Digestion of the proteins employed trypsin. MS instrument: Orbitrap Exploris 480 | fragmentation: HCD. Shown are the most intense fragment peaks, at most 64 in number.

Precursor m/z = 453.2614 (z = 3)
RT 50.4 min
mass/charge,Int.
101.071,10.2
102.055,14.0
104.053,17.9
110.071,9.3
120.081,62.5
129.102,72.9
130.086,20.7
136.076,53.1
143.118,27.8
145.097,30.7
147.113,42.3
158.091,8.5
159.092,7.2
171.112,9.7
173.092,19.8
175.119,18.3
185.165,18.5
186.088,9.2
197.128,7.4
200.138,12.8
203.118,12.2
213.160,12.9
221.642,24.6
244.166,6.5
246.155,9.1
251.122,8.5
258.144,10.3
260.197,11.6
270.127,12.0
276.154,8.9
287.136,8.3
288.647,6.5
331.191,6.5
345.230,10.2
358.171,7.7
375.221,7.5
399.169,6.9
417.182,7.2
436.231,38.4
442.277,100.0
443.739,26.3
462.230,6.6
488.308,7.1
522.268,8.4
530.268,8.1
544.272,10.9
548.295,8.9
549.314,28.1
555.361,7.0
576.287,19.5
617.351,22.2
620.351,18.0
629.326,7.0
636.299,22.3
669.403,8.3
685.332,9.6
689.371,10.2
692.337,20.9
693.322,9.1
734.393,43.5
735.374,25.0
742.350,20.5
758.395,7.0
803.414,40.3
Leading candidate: YRQQLNIPVAR
Reliability: 0.99
Molecular formula: C60H100N20O16 | Calculated mass: 1356.7626 Da | Cleavages seen: 6 of 10 | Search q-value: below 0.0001 | Measured neutral mass: 1356.762 Da
Interpreted peaks:
Q immonium	101.071
Y immonium	136.076
y1-NH3	158.091
y1	175.119
y4²⁺	221.642
y2	246.155
b4²⁺	288.647
y4	442.277
b9-NH3²⁺	548.295
y5	555.361
b4	576.287
y6	669.403
b5	689.371
b6	803.414